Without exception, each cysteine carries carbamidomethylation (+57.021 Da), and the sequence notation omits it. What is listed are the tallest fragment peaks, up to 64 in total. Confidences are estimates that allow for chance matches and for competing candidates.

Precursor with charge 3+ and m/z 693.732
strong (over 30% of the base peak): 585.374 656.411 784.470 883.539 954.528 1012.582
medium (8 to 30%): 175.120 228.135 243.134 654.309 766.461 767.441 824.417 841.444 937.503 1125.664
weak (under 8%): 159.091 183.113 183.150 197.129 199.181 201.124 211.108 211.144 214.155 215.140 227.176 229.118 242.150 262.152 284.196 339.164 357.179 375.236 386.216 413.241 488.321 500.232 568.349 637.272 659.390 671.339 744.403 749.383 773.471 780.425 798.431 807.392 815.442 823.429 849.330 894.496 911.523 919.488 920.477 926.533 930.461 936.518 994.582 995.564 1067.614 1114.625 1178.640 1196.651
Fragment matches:
y5	585.37
y7	784.47
y6	656.41
y9	1012.58
y8	883.54
b8	954.53
b7	841.44
b7-NH3	824.42
b8-NH3	937.50
internal LE	243.13
y7-NH3	767.44
y10	1125.66
y1	175.12
y7-H2O	766.46
b5-NH3	654.31
internal VQ	228.14
y2	262.15
y3	375.24
internal LS	201.12
b8-H2O	936.52
b9	1067.61
internal LI-CO	199.18
a8	926.53
b10-H2O	1178.64
b7-H2O	823.43
b5	671.34
y9-NH3	995.56
internal LI	227.18
internal EV-H2O	211.11
internal LS-H2O	183.11
internal PI-CO	183.15
internal LE-CO	215.14
b10	1196.65
internal LGL	284.20
internal EV	229.12
internal GLIE	413.24
a2	214.16
b2	242.15
y5-NH3	568.35
y4	488.32
b4	500.23
internal EVQ	357.18
internal PI	211.14
Rank 1: QLEEK[Carbamyl]LGLIEVQAPILSR [0.90]
Theoretical neutral mass: 2078.1736 Da; Intensity explained: 88%; Neutral mass: 2078.174 Da; Order not fixed by the main ion series: Q1-L2, L6-G7

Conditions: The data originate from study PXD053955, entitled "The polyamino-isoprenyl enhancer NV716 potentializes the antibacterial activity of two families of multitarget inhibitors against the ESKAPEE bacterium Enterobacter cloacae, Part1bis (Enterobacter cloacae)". The material is from Enterobacter cloacae. Experimental condition: strain: ATCC 23355; material: cell lysate; extract: streptavidin enrichment of click-labelled proteins. Digest: trypsin. The measurements were made on Q Exactive Plus. Fragment peaks have been charge-reduced to 1+ wherever their charge could be determined.